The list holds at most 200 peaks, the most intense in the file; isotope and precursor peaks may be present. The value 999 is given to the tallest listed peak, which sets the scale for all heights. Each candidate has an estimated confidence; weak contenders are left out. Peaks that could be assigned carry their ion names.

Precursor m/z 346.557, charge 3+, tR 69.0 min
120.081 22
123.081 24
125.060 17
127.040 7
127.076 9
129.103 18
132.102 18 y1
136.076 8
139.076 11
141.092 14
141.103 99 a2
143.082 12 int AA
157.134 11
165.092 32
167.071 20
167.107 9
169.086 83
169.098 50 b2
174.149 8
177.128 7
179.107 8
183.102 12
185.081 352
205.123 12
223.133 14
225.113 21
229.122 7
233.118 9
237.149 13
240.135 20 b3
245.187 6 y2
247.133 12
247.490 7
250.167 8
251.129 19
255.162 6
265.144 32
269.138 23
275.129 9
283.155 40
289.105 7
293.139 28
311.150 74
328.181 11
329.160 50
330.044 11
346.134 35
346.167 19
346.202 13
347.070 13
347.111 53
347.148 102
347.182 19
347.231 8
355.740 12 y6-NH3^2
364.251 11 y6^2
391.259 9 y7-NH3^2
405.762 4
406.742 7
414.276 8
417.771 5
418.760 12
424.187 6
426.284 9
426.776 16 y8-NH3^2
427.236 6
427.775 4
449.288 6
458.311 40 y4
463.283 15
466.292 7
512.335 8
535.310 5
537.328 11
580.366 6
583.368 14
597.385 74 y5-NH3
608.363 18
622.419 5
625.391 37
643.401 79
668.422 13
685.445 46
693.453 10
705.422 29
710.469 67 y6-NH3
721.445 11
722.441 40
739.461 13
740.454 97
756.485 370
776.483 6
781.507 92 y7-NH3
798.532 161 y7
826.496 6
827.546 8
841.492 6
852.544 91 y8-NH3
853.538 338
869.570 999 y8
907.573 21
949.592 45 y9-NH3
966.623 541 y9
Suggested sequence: APAALRGRLL
Match probability: 99%
Molecular formula: C46H84N16O11; Calculated mass: 1036.6505 Da; Bond coverage: 7 of 9; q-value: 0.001; Organism: Homo sapiens; Observed mass: 1036.649 Da

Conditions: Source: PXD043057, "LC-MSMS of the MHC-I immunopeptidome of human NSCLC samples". The sample under study is from Homo sapiens. Sample details: material: lung tumor tissue; clinical group: non-small cell lung carcinoma; extract: MHC class I immunoprecipitation (W6/32), eluted peptides. Protease: none. Spectrometer: orbitrap.